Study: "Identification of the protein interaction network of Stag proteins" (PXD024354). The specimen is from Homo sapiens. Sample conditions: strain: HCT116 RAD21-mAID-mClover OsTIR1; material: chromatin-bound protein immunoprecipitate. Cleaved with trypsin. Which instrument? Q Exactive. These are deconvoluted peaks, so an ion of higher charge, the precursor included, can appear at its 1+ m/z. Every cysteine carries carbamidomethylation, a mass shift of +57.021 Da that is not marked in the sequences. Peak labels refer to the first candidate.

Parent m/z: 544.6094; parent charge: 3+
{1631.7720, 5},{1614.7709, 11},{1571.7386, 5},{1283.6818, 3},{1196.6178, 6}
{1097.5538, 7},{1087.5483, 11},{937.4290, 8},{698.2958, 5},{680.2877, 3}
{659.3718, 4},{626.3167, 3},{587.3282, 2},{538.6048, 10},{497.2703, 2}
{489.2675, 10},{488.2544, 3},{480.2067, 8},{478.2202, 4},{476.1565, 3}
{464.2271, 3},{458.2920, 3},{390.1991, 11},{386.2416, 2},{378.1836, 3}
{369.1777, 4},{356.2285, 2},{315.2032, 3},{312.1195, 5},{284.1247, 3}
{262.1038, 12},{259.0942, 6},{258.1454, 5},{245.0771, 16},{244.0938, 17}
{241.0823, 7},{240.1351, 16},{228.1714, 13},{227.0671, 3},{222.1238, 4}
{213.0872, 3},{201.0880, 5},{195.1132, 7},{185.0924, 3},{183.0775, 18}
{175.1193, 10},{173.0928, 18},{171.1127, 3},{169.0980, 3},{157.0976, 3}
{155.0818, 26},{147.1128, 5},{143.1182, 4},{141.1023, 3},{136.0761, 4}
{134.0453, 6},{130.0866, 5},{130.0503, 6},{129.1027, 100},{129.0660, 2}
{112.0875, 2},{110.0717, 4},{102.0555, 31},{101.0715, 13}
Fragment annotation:
102.0555  a1
129.1027  y1-18
130.0866  y1-17
147.1128  y1
173.0928  a2
183.0775  b2-18
201.0880  b2
312.1195  b3-18
458.2920  y4
538.6048  precursor-18^3+
587.3282  y5
698.2958  b6-18
Peptide: EAEEKEKSNEIPTK (confidence 0.90)
Mods: none
Formula: C68H114N18O28
Precursor error: +0.8 ppm
Intensity explained: 39%
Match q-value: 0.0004
Source protein: Endoplasmic reticulum lectin 1 (ERLEC1, Q96DZ1)
Residues: 166-179
Species: Homo sapiens
Observed mass: 1630.806 Da
Residues whose order the peaks leave open: E1-A2, E3-N9, I11-T13